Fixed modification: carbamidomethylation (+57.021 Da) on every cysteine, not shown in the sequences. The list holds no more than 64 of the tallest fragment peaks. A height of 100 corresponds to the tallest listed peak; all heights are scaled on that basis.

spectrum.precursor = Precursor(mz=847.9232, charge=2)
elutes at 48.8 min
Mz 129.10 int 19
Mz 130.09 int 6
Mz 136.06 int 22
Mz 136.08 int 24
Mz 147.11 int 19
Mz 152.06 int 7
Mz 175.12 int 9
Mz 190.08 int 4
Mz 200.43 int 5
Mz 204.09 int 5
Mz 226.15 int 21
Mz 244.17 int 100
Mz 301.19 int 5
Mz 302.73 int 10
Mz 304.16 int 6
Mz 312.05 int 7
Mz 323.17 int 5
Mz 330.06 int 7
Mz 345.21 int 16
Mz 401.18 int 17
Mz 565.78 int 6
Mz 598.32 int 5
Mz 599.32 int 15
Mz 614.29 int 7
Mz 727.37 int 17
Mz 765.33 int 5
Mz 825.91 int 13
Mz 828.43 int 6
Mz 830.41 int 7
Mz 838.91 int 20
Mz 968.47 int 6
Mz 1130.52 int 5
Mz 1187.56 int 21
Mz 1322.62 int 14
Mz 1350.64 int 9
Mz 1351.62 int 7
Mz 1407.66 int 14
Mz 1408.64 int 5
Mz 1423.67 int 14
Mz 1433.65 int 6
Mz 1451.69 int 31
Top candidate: REDNVITTNSGYTPK (prob. 99%)
Modifications: none
Elemental formula: C71H115N21O27
Calculated mass: 1693.8271 Da
Precursor error: +2.8 ppm
Protein match: DOMON domain-containing protein Y73F4A.1 (Y73F4A.1, Q9XWC2)
Neutral mass: 1693.832 Da
Stretches of unproven order: R1-D3, N4-V5, T8-S10
Fragment ions: [(129.10, "y(1)-H2O"), (130.09, "y(1)-NH3"), (136.08, "imm(Y)"), (147.11, "y(1)"), (226.15, "y(2)-H2O"), (244.17, "y(2)"), (345.21, "y(3)"), (401.18, "b(3)"), (565.78, "b(10)++"), (614.29, "b(5)"), (727.37, "b(6)"), (828.43, "b(7)"), (838.91, "prec-H2O++"), (968.47, "y(9)"), (1130.52, "b(10)"), (1187.56, "b(11)"), (1350.64, "b(12)"), (1433.65, "b(13)-H2O"), (1451.69, "b(13)")]

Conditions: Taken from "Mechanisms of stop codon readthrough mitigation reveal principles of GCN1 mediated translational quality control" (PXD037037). Organisms in this study: Caenorhabditis elegans and Homo sapiens. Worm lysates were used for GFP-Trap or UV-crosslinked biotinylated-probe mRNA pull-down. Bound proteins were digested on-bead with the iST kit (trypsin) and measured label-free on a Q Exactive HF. The proteins were cleaved with trypsin. How were the spectra acquired? On Q Exactive HF, using HCD.